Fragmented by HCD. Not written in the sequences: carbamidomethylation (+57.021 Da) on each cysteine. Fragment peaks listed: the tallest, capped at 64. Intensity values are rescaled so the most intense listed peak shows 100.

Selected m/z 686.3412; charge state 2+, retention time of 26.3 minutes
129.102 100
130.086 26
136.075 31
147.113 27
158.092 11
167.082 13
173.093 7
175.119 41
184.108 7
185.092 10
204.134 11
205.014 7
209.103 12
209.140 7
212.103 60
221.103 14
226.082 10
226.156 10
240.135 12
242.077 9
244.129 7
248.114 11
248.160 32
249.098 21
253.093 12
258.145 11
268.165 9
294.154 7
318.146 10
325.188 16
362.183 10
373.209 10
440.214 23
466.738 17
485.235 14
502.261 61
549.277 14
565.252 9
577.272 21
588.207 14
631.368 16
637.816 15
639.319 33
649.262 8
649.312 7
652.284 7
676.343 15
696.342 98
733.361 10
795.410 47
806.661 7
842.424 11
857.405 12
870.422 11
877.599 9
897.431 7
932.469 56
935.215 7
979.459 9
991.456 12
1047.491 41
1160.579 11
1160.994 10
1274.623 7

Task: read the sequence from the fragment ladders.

Precursor at m/z 686.3412 and 2+, hence neutral mass 1370.668 Da.

y series read C-terminus first; origin at water plus a proton (19.018):
y1 175.119: +156.101 = R
y 502.261: +327.142 = a gap (residues unknown)
y 639.319: +137.058 = H
y 696.342: +57.023 = G
y 795.410: +99.068 = V
y 932.469: +137.059 = H
y 1047.491: +115.022 = D
y 1160.579: +113.088 = L/I
y 1274.623: +114.044 = N
Interval from the last y ion to the full peptide (MH+): 97.05 = P

b series, N-terminal end first, starting from the mass of a proton (1.007):
b2 212.103: +211.096 = perhaps N + P (order unknown)
b3 325.188: +113.085 = L/I
b4 440.214: +115.026 = D
b5 577.272: +137.058 = H
b6 676.343: +99.071 = V
b7 733.361: +57.018 = G
b8 870.422: +137.061 = H

That gives PNLDHVGH<gap 327.142>R; these steps do not settle the rest. I and L are not distinguished.

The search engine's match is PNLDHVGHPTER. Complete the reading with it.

327.142 Da is PTE, whose residues add up to 327.143.
Total: 1370.669 Da calculated, 1370.668 Da from the precursor.

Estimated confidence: firm
Fragment ions: {"175.119": "y1", "502.261": "y4", "639.319": "y5", "696.342": "y6", "795.410": "y7", "932.469": "y8", "466.738": "y8++", "1047.491": "y9", "1160.579": "y10", "1274.623": "y11", "637.816": "y11++", "212.103": "b2", "325.188": "b3", "440.214": "b4", "577.272": "b5", "676.343": "b6", "733.361": "b7", "870.422": "b8", "158.092": "y1-NH3", "485.235": "y4-NH3", "184.108": "a2", "549.277": "a5", "842.424": "a8", "253.093": "int. DH", "294.154": "int. HVG"}